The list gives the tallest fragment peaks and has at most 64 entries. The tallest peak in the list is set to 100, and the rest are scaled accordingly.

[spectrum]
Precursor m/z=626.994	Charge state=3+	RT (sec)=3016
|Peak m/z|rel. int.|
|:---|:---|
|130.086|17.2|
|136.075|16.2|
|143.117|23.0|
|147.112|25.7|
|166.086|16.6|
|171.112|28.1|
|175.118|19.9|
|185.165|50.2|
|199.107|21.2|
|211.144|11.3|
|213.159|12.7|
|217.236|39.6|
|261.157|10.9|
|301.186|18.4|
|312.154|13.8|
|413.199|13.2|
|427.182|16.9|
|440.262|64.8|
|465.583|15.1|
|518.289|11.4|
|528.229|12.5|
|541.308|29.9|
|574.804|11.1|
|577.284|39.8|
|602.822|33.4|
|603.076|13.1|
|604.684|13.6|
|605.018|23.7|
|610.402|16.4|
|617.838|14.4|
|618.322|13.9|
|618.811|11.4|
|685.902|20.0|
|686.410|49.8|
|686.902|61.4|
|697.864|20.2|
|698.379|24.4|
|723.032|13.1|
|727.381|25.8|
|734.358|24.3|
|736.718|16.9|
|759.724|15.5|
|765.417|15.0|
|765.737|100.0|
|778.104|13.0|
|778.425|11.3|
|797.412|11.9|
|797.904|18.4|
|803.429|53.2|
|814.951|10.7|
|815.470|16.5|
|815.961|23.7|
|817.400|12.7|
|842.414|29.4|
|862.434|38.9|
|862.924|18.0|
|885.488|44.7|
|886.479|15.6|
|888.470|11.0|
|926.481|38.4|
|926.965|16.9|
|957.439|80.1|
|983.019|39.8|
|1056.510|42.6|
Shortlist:
#1 LIRLMEEIM[+15.9949]SEKENK 0.90
Modified residues: oxidation on M9
Formula: C79H139N21O27S2
Matched intensity: 9%
Bond coverage: 5 of 14
From protein: Probable ATP-dependent RNA helicase DDX5 (Ddx5, Q61656)
Protein positions: 329-343
Stretches of unproven order: L1-E7, I8-M9, S10-E11, K12-E13
Ion assignments: 885.488 -> b7, 147.112 -> y1, 734.358 -> y6, 130.086 -> y1-NH3, 817.400 -> y7-CH4SO, 518.289 -> y4, 261.157 -> y2
Looks chimeric with: TPVDDWTPPAR, charge 2, m/z 627.81; its peaks: 175.118 -> y1, 199.107 -> b2, 413.199 -> b4, 440.262 -> y4, 528.229 -> b5, 541.308 -> y5, 727.381 -> y6, 842.414 -> y7, 957.439 -> y8, 1056.510 -> y9

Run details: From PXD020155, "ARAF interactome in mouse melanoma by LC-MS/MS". Organism: Mus musculus. NP40 lysis; anti-ARAF immunoprecipitation with protein-A magnetic beads; on-bead trypsin/LysC digestion; C18 StageTip desalting; nanoLC on a 50 cm C18 column; Q Exactive HF-X, data-dependent top-20 HCD, label-free. Experimental condition: strain: NRAS-mutated mouse melanoma cells; material: cultured melanoma cells; medium: HAM F-12 with 10% fetal bovine serum; extract: anti-ARAF immunoprecipitation, on-bead tryptic digest. Enzyme used for proteolysis: trypsin. Recorded with HCD fragmentation (instrument: Q Exactive HF-X).